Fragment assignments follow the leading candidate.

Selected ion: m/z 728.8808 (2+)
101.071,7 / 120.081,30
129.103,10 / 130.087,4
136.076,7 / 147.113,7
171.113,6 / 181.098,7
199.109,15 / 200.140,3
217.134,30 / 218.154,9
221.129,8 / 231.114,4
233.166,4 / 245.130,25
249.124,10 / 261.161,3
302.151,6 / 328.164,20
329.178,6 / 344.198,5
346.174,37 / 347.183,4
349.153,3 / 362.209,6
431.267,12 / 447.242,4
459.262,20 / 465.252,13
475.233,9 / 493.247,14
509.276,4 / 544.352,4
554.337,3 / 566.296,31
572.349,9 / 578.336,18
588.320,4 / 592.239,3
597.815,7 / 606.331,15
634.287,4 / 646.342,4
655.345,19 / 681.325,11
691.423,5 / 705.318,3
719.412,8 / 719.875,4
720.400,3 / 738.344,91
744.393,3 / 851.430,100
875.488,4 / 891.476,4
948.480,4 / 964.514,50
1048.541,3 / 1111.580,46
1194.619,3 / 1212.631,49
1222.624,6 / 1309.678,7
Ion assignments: none made
Candidate: unknown
Observed mass: 1455.747 Da

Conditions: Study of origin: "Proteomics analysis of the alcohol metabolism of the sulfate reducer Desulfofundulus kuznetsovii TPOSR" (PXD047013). The sample was sourced from Desulfofundulus sp. TPOSR. Proteolysis was carried out with trypsin. The peptide ions were fragmented by HCD; the mass spectrometer was Orbitrap Exploris 480.